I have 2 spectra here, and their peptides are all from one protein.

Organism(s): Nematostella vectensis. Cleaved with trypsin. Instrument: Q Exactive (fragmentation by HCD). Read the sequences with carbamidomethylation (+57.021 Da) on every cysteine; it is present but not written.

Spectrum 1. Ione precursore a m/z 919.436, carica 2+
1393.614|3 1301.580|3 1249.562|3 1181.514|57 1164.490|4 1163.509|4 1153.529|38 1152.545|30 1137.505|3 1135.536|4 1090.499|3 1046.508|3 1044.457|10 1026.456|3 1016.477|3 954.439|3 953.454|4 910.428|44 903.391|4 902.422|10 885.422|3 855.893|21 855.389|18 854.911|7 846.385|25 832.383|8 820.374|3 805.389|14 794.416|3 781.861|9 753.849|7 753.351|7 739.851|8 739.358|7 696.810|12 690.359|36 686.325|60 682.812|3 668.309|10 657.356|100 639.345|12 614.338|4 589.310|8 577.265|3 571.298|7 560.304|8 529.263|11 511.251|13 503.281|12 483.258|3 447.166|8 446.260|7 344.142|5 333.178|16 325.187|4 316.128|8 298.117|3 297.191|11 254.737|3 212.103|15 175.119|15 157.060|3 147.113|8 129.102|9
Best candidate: EWVRDPTCHPGGLGEK
Assignment confidence: 99%
Identified fragments:
1393.614|3(?) 1301.580|3(?) 1249.562|3(y12-18) 1181.514|57(b9) 1164.490|4(b9-17) 1163.509|4(b9-18) 1153.529|38(?) 1152.545|30(y11) 1137.505|3(?) 1135.536|4(?) 1090.499|3(?) 1046.508|3(?) 1044.457|10(b8) 1026.456|3(?) 1016.477|3(?) 954.439|3(y9) 953.454|4(?) 910.428|44(prec-18(2+)) 903.391|4(?) 902.422|10(?) 885.422|3(?) 855.893|21(?) 855.389|18(?) 854.911|7(y15(2+)) 846.385|25(b15(2+)) 832.383|8(?) 820.374|3(?) 805.389|14(?) 794.416|3(y8) 781.861|9(b14(2+)) 753.849|7(b13(2+)+i) 753.351|7(b13(2+)) 739.851|8(?) 739.358|7(?) 696.810|12(b12(2+)) 690.359|36(?) 686.325|60(b5) 682.812|3(?) 668.309|10(?) 657.356|100(y7) 639.345|12(y7-18) 614.338|4(?) 589.310|8(?) 577.265|3(?) 571.298|7(b4) 560.304|8(y6) 529.263|11(?) 511.251|13(internal-PGGLGE) 503.281|12(y5) 483.258|3(?) 447.166|8(?) 446.260|7(y4) 344.142|5(?) 333.178|16(y3) 325.187|4(internal-PGGL) 316.128|8(b2) 298.117|3(b2-18) 297.191|11(?) 254.737|3(?) 212.103|15(internal-PGG) 175.119|15(?) 157.060|3(?) 147.113|8(y1) 129.102|9(y1-18)

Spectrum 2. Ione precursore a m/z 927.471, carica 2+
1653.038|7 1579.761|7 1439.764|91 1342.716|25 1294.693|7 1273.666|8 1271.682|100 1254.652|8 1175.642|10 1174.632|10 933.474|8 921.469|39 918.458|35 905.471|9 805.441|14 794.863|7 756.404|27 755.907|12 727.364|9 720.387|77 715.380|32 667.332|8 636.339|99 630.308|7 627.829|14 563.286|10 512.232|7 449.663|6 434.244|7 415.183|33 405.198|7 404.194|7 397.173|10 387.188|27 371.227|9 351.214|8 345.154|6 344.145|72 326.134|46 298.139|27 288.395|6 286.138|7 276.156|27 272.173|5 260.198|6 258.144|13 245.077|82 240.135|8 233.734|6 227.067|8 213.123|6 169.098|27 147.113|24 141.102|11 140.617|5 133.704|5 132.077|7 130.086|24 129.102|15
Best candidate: EDVAPAPPRPPPPQEEK
Assignment confidence: 99%
Identified fragments:
1653.038|7(?) 1579.761|7(?) 1439.764|91(y13) 1342.716|25(y12) 1294.693|7(?) 1273.666|8(?) 1271.682|100(y11) 1254.652|8(y11-17) 1175.642|10(y10+i) 1174.632|10(y10) 933.474|8(b9) 921.469|39(y8) 918.458|35(prec-18(2+)) 905.471|9(?) 805.441|14(y15(2+)) 794.863|7(?) 756.404|27(?) 755.907|12(y14(2+)) 727.364|9(y6) 720.387|77(y13(2+)) 715.380|32(?) 667.332|8(?) 636.339|99(y11(2+)) 630.308|7(y5) 627.829|14(y11-17(2+)) 563.286|10(?) 512.232|7(b5) 449.663|6(?) 434.244|7(?) 415.183|33(b4) 405.198|7(y3) 404.194|7(?) 397.173|10(b4-18) 387.188|27(y3-18) 371.227|9(?) 351.214|8(internal-PPR) 345.154|6(?) 344.145|72(b3) 326.134|46(b3-18) 298.139|27(?) 288.395|6(?) 286.138|7(internal-DVA) 276.156|27(y2) 272.173|5(?) 260.198|6(?) 258.144|13(y2-18) 245.077|82(b2) 240.135|8(internal-APA) 233.734|6(?) 227.067|8(b2-18) 213.123|6(?) 169.098|27(internal-AP) 147.113|24(y1) 141.102|11(internal-AP-28) 140.617|5(?) 133.704|5(?) 132.077|7(?) 130.086|24(y1-17) 129.102|15(y1-18)

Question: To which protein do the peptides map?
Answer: Vinculin (NEMVEDRAFT_v1g245872, A7SKI3).

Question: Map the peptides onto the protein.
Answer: EWVRDPTCHPGGLGEK (278-293), EDVAPAPPRPPPPQEEK (744-760).

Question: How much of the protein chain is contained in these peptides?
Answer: They account for 33 of the protein's 901 residues (4%).